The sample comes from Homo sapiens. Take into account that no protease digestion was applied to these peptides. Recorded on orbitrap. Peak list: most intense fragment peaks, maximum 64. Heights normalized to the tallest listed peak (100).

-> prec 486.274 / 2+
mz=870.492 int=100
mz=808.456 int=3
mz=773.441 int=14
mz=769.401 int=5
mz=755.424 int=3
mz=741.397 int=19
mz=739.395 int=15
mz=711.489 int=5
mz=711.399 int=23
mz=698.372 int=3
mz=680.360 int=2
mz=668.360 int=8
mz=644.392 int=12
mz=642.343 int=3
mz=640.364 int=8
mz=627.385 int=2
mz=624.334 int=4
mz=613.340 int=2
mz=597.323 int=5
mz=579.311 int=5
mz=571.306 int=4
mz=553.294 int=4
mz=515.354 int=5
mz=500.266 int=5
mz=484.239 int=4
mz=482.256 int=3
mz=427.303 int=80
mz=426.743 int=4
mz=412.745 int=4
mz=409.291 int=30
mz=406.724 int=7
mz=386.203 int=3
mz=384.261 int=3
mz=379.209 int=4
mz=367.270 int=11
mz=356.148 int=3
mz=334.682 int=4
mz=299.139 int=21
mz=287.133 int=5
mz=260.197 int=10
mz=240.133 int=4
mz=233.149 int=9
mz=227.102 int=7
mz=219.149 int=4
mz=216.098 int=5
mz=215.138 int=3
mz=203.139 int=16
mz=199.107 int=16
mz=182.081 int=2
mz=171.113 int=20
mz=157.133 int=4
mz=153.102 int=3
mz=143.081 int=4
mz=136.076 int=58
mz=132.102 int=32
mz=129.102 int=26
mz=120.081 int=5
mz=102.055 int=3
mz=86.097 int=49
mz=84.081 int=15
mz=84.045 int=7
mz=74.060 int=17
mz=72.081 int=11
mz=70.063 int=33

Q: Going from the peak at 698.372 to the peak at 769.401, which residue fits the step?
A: Here the gap is 71.029, a match for alanine (A) with its residue mass of 71.037.

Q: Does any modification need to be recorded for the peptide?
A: None to report.

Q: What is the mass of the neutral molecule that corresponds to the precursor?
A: The value is 970.533 Da, the product of (m/z − 1.00728) and 2.

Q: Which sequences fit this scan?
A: TPEEKLAAL
Match confidence: 99%

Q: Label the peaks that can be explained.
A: 870.492 is y8; 86.097 is imm. L/I; 70.063 is imm. P; 132.102 is y1; 171.113 is a2; 74.060 is a1; 199.107 is b2; 203.139 is y2; 84.081 is imm. K-17; 773.441 is y7; 644.392 is y6; 668.360 is int. PEEKLA; 84.045 is imm. E-18; 227.102 is int. PE; 597.323 is int. PEEKL; 769.401 is b7; 515.354 is y5; 484.239 is int. PEEK; 143.081 is int. AA; 426.743 is y8-18(2+); 698.372 is b6; 755.424 is y7-18; 384.261 is int. KLAA; 102.055 is imm. E; 680.360 is b6-18

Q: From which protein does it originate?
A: Putative gamma-taxilin 2 (TXLNGY, Q9BZA5), residues 110 to 118 (not unique: other genes encoding it, 2).

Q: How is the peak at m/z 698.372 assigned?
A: m/z 698.372 is assigned as b6, that is, the first 6 residues (TPEEKL), charge 1+.